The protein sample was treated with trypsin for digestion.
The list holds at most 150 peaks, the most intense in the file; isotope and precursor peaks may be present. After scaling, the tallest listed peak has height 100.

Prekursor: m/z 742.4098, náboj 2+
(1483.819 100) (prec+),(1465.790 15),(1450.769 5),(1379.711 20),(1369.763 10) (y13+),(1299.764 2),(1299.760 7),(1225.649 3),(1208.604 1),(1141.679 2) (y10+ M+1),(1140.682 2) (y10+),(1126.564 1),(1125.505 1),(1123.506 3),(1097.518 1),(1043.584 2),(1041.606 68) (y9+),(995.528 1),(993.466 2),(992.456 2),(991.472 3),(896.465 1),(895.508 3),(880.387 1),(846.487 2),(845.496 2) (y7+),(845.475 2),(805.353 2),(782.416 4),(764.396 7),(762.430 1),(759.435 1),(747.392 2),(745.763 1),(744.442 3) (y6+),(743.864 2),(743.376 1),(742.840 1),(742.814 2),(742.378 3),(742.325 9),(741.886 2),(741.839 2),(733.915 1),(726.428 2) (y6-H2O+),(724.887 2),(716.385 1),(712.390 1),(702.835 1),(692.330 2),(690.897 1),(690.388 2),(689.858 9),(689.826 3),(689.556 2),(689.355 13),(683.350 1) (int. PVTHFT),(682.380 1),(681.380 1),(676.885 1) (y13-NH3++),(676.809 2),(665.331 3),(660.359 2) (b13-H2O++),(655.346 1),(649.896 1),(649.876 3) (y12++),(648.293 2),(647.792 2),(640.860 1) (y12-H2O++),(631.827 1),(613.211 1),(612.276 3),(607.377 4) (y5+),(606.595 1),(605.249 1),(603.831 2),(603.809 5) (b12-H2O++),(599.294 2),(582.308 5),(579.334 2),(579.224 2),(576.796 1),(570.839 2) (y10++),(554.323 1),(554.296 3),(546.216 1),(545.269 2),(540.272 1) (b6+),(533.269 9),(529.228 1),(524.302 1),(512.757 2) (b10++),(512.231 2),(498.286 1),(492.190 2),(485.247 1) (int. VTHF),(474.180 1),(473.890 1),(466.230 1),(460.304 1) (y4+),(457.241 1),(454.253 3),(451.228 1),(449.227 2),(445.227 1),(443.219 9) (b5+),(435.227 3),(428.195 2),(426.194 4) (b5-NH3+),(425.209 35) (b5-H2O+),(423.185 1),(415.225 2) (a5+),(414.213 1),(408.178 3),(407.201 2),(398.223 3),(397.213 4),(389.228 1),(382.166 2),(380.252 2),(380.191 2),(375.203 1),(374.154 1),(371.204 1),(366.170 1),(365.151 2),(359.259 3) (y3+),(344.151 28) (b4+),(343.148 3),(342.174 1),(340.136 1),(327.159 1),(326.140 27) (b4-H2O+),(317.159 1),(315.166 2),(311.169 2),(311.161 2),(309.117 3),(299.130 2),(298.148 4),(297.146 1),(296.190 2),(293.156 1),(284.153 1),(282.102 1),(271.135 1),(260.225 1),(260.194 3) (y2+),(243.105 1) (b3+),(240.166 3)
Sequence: NAGTVPVTHFTVIK (high)
Mods: none
Theoretical neutral mass: 1482.8195 Da
Mass error: -9.7 ppm
Matched intensity: 52%
Measured neutral mass: 1482.805 Da